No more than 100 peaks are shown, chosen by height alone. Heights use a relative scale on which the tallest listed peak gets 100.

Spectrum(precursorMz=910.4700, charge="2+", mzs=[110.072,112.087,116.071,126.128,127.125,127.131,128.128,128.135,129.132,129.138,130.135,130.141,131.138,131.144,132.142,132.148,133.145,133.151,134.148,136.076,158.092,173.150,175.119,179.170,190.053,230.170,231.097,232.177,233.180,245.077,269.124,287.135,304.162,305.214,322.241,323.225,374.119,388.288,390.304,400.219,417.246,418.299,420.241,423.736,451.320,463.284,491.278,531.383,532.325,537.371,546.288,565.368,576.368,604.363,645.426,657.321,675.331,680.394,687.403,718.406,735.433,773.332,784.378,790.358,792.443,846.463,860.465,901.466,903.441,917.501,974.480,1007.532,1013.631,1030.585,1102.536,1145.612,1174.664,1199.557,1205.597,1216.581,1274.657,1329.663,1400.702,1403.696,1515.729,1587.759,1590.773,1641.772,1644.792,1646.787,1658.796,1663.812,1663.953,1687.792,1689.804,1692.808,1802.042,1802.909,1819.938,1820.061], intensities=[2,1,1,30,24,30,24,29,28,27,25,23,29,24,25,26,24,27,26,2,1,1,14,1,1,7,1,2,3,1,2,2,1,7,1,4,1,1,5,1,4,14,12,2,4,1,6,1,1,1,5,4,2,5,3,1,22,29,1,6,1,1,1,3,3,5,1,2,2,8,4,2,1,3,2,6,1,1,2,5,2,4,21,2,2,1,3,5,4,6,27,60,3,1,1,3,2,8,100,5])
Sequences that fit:
- (+304.21)-DALNQALDEEIER (confidence 99%)
Modified residues: a TMTpro tag on the N-terminus; Theoretical neutral mass: 1818.9284 Da; Matched intensity: 74%; Bonds covered: 12 of 12; Protein: Pyruvate dehydrogenase E1 component subunit beta (PDHB, A0A9F2MZQ7); Species: Python bivittatus; Residues whose order the peaks leave open: none
Annotated peaks: 1819.94 = prec, 127.13 = reporter ion, 126.13 = reporter ion, 128.14 = reporter ion, 131.14 = reporter ion, 129.13 = reporter ion, 129.14 = reporter ion, 133.15 = reporter ion, 132.15 = reporter ion, 134.15 = reporter ion, 130.14 = reporter ion, 132.14 = reporter ion, 128.13 = reporter ion, 127.13 = reporter ion, 133.15 = reporter ion, 131.14 = reporter ion, 130.14 = reporter ion, 675.33 = y5, 1400.70 = y12, 175.12 = y1, 420.24 = b1, 917.50 = b6, 305.21 = cleaved tag, 1145.61 = b8, 491.28 = b2, 718.41 = b4, 546.29 = y4, 604.36 = b3, 1216.58 = y10, 846.46 = b5, 417.25 = y3, 974.48 = y8, 1329.66 = y11, 790.36 = y6, 1030.59 = b7, 1403.70 = b10, 903.44 = y7, 1102.54 = y9, 1274.66 = b9, 901.47 = prec-H2O++, 576.37 = a3, 287.14 = y2-NH3, 1199.56 = y10-NH3, 158.09 = y1-NH3, 400.22 = y3-NH3, 304.16 = y2, 463.28 = a2, 657.32 = y5-H2O, 773.33 = y6-NH3, 374.12 = int(DEE), 112.09 = Imm-R-NH3

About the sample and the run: Sample origin: Python bivittatus. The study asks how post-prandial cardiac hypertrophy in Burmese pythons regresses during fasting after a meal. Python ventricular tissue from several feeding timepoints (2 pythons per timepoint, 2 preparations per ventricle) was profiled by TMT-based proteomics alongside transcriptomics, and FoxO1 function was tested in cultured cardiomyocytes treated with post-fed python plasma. Recorded for this sample: material: heart ventricle tissue; mixed: pooled feeding timepoints (TMT multiplex). enzyme=trypsin. MS/MS acquired on Q Exactive HF-X. Fragment m/z values are singly charged equivalents where a charge could be assigned, and as recorded otherwise.